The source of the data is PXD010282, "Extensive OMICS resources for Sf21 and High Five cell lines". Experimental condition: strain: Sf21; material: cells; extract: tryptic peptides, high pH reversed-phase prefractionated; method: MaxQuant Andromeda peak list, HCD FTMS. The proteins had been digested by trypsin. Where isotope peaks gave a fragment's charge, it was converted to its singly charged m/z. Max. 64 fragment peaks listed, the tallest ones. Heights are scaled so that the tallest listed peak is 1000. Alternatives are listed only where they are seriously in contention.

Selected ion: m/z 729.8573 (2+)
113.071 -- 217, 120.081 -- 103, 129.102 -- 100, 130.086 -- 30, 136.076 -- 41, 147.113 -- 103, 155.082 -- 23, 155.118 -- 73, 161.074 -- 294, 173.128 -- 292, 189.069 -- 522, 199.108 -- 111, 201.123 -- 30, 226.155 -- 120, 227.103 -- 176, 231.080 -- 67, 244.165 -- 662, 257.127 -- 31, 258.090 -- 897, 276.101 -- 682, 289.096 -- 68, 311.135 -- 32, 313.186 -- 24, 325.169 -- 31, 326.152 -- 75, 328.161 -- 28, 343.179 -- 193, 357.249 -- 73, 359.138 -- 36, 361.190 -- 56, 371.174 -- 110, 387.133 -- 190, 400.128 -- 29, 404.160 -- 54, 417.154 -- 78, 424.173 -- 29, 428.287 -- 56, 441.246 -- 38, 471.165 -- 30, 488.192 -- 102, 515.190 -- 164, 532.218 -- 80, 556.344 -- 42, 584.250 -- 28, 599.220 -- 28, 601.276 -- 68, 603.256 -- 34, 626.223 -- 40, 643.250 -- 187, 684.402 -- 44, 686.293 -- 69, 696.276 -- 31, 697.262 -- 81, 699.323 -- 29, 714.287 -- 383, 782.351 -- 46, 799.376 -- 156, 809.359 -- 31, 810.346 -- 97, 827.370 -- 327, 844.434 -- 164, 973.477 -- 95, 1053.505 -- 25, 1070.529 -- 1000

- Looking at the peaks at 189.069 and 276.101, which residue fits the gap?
  Taking the difference yields 87.032, in agreement with serine (S), residue mass 87.032.

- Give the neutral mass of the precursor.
  M = (m/z − 1.00728) × 2 = 1457.700 Da.

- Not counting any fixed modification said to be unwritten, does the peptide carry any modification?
  The answer is yes: carbamidomethylation on C7.

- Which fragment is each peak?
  {"147.113": "y1", "244.165": "y2", "357.249": "y3", "428.287": "y4", "556.344": "y5", "684.402": "y6", "844.434": "y7", "973.477": "y8", "1070.529": "y9", "189.069": "b2", "276.101": "b3", "129.102": "y1-H2O", "130.086": "y1-NH3", "226.155": "y2-H2O", "1053.505": "y9-NH3", "258.090": "b3-H2O", "371.174": "b4-H2O", "161.074": "a2", "173.128": "SI-CO internal", "199.108": "PE-CO internal", "201.123": "SI internal", "227.103": "PE internal", "289.096": "C[Carbamidomethyl]Q internal", "313.186": "QAL internal", "328.161": "QQA internal", "387.133": "PEC[Carbamidomethyl] internal", "417.154": "C[Carbamidomethyl]QQ internal", "441.246": "QQAL internal", "488.192": "C[Carbamidomethyl]QQA internal", "515.190": "PEC[Carbamidomethyl]Q internal", "643.250": "PEC[Carbamidomethyl]QQ internal", "714.287": "PEC[Carbamidomethyl]QQA internal"}

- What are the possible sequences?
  {"GMSIPEC[Carbamidomethyl]QQALPK": "very strong"}